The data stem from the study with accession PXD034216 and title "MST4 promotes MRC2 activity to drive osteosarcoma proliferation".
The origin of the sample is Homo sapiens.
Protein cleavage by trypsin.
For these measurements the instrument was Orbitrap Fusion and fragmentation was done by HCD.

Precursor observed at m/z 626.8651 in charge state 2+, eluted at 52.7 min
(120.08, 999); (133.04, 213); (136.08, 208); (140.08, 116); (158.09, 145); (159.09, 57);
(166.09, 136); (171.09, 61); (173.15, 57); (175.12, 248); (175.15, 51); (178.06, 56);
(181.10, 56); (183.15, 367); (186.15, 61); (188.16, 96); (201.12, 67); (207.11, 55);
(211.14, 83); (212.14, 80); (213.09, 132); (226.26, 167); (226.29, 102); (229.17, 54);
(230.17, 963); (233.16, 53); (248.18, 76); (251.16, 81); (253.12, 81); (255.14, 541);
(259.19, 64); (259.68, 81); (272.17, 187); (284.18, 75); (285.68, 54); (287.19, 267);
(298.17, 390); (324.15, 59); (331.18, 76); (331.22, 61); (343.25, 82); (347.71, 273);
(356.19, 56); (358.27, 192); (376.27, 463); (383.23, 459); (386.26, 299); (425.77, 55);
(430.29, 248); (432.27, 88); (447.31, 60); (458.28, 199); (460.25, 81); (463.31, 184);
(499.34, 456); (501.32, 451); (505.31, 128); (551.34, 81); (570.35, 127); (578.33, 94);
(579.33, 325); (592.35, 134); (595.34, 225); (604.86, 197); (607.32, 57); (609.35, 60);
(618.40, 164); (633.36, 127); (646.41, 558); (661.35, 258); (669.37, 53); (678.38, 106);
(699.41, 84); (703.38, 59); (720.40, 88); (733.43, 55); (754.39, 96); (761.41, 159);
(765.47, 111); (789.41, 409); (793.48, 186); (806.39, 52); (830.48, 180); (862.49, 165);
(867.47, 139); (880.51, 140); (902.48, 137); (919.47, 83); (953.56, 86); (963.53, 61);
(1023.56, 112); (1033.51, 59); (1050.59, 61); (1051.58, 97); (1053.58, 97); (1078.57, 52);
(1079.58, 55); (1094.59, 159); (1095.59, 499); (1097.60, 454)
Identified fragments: 175.12 (y1 +R) | 272.17 (y2 +P) | 460.25 (y4 +ST) | 607.32 (y5 +F) | 754.39 (y6 +F) | 867.47 (y7 +L) | 287.19 (b1 +(tmt)-G) | 386.26 (b2 +V) | 499.34 (b3 +L) | 646.41 (b4 +F) | 793.48 (b5 +F) | 880.51 (b6 +S) | 158.09 (y1-NH3) | 255.14 (y2-NH3) | 356.19 (y3-NH3) | 862.49 (b6-H2O) | 259.19 (a1) | 358.27 (a2) | 120.08 (imm. F) | 230.17 (intact tag)
Likeliest peptide: (tmt)-GVLFFSTPR [99%]
Calculated monoisotopic mass: 1251.7178 Da
Precursor error: -1.8 ppm
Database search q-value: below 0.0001
Protein: Anaphase-promoting complex subunit 2 (ANAPC2, Q9UJX6)
Residues: 159-167
Species: Homo sapiens